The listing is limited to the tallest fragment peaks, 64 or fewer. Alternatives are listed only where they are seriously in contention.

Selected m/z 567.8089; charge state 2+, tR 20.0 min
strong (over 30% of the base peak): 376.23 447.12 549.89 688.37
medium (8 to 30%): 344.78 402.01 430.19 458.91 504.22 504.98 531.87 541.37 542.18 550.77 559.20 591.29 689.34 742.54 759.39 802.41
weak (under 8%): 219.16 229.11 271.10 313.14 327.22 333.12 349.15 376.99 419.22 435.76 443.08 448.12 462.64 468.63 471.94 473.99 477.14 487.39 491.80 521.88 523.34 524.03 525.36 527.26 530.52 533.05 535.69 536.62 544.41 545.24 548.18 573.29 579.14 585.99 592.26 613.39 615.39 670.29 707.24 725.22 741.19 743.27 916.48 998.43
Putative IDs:
- FANNPSQK(tmt): very strong
Mods: a TMT 6/10/11-plex tag on K8
Formula: C47[13C]4H80N13[15N]O15
Calculated monoisotopic mass: 1133.6032 Da
Cleavages seen: 6 of 7
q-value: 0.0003
Observed mass: 1133.603 Da
Fragment matches:
y1 376.23
y2 504.22
y3 591.29
y4 688.37
y4^2 344.78
y5 802.41
y5^2 402.01
y6 916.48
y6^2 458.91
b2 219.16
b3 333.12
b4 447.12
b7 759.39
y3-H2O 573.29
y4-H2O 670.29
b4-NH3 430.19
b5-NH3 527.26
b7-H2O 741.19
b4 iso1 448.12
y4 iso1 689.34

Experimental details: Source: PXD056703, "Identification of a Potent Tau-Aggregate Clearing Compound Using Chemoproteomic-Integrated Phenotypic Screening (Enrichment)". The analysed material came from Homo sapiens. Experimental condition: strain: SH-SY5Y; material: cell lysate; extract: streptavidin enrichment of probe-labelled proteins. Digestion: trypsin. Instrument = Orbitrap Fusion Lumos; fragmentation = CID. Fragment masses are of low resolution, good to about 0.5 m/z.